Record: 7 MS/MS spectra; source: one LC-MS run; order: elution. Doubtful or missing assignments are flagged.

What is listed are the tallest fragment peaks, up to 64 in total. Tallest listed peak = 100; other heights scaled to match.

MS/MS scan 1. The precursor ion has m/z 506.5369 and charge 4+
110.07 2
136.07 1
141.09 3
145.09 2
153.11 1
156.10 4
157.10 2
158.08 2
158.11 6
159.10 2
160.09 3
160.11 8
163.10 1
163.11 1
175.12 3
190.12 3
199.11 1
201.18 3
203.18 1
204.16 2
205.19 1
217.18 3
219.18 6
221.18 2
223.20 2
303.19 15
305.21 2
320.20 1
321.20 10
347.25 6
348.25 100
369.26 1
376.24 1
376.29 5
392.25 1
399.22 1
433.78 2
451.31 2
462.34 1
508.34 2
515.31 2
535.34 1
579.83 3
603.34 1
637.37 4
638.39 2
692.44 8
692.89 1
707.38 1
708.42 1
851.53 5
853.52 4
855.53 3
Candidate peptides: unassigned

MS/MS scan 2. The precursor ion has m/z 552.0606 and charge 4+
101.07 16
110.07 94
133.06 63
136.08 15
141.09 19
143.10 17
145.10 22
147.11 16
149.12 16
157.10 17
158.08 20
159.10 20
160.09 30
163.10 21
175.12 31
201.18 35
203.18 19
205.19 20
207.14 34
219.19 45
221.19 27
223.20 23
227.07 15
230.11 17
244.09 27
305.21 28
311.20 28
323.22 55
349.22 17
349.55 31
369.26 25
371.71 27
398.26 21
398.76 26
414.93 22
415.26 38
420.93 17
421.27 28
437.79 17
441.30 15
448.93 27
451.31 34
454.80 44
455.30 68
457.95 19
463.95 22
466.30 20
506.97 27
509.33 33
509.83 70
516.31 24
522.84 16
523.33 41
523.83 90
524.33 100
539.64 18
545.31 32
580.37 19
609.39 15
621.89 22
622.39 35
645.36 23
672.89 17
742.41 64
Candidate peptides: {"[iTRAQ8plex]-K[iTRAQ8plex]HGLC[Carbamidomethyl]GTTPEELVR": "85%"}
Annotated peaks:
imm. H	110.07
y1	175.12
b3^3	311.20
b1^2	369.26
y6^2	371.71
b2^2	437.79
b3^2	466.30
y4	516.31
b4^2	522.84
y5	645.36
b7-18^2	672.89
y6	742.41

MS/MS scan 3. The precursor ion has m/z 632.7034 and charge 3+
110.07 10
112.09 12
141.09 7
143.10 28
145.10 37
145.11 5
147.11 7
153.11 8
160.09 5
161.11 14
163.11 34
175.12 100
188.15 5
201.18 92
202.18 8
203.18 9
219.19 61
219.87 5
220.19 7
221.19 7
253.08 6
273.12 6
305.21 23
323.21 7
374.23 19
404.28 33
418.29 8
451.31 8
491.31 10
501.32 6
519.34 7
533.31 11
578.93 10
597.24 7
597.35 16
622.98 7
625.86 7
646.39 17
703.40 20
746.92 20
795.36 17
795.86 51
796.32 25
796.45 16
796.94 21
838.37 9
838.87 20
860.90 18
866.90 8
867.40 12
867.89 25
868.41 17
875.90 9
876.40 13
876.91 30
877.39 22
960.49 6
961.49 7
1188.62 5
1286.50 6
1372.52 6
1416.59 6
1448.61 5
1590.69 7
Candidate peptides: {"[iTRAQ8plex]-VSPDK[iTRAQ8plex]DLSTIGR": "75%"}
Annotated peaks:
imm. R-17	112.09
y1	175.12
cleaved tag	305.21
b1	404.28
b2	491.31
y5	533.31
y8^2	597.35
b6^2	625.86
y6	646.39
b4	703.40
y11^2	746.92

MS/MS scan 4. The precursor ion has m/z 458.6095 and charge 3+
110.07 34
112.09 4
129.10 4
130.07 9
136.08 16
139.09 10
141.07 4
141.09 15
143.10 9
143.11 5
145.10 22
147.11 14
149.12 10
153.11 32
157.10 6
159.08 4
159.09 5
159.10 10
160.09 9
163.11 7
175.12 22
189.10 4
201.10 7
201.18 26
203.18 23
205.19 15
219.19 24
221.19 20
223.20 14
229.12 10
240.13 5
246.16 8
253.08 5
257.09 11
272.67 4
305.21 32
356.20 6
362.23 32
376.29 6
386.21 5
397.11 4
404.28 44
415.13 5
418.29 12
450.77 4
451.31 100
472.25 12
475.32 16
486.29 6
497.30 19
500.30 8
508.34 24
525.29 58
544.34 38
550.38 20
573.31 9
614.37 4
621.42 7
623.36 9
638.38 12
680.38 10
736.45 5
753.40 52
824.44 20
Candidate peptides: {"[iTRAQ8plex]-GYLDAVK[iTRAQ8plex]": "95%"}
Annotated peaks:
imm. Y	136.08
cleaved tag	305.21
b1	362.23
y1	451.31
a2	497.30
b2	525.29
y2	550.38
y3	621.42
b3	638.38
y4	736.45
b4	753.40
b5	824.44

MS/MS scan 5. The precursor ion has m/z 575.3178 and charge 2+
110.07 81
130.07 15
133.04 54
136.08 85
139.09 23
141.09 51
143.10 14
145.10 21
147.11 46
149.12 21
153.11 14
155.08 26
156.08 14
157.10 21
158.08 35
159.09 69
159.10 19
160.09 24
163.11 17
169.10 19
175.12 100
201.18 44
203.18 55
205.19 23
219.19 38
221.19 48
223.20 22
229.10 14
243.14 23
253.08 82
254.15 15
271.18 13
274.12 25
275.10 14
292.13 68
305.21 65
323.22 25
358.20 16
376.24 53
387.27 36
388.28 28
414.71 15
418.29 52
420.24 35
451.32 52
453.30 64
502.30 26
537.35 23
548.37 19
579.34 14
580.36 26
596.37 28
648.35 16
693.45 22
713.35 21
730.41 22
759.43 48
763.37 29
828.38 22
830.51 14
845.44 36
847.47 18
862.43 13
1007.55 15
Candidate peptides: {"[iTRAQ8plex]-DLDDVLR": "65%"}
Annotated peaks:
y1	175.12
y4-17^2	243.14
y2-17	271.18
y3	387.27
b1	420.24
y4	502.30
b3	648.35
y6	730.41
b4	763.37
b5	862.43

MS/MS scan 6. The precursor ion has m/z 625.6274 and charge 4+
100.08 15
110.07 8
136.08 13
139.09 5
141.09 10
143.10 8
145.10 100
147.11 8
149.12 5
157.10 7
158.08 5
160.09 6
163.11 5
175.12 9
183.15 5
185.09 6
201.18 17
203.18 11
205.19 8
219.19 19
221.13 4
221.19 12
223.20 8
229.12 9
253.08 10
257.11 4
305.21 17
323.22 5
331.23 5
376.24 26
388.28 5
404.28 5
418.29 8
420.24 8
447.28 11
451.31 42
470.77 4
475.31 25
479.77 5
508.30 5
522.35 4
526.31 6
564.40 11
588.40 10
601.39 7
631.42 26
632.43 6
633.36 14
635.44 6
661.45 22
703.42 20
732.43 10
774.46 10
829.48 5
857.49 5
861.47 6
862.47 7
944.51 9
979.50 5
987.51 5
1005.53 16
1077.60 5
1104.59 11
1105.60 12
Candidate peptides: {"[iTRAQ8plex]-AVIDATTFDPAK[iTRAQ8plex]PIK[iTRAQ8plex]": "99%"}
Annotated peaks:
cleaved tag	305.21
y3^2	331.23
b1	376.24
y1	451.31
b2	475.31
y2	564.40
b3	588.40
int(PAK[iTRAQ8plex])	601.39
y6^2	631.42
y3	661.45
b4	703.42
b5	774.46
b6-18	857.49
b8-18	1105.60

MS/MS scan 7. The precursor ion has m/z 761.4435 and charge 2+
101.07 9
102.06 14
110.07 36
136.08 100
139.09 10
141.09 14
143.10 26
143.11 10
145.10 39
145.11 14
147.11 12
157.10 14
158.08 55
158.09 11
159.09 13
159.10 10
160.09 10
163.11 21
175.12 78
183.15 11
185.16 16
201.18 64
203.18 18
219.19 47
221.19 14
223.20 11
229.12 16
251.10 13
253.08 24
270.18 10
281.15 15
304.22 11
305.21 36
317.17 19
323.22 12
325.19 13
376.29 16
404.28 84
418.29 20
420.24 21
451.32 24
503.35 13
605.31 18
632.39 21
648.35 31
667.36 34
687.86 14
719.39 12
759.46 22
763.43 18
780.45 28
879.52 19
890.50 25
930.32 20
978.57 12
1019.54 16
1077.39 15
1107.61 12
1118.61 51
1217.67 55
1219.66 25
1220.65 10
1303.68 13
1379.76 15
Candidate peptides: {"[iTRAQ8plex]-VVEMPVQFIR": "75%"}
Annotated peaks:
imm. Q	101.07
imm. E	102.06
y1-17	158.09
y1	175.12
int(PVQ)	325.19
a1	376.29
b1	404.28
b2	503.35
b3	632.39
y6	759.46
b4	763.43
y7	890.50
y8	1019.54
y9	1118.61
b8-17	1217.67

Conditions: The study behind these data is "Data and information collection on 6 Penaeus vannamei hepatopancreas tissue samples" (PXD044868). Sample organism: Penaeus vannamei. The sample: material: hepatopancreas; treatment: white spot syndrome virus infection; time: 12 h post infection. Proteolysis was carried out with trypsin. Measurements were performed with Q Exactive HF as the instrument.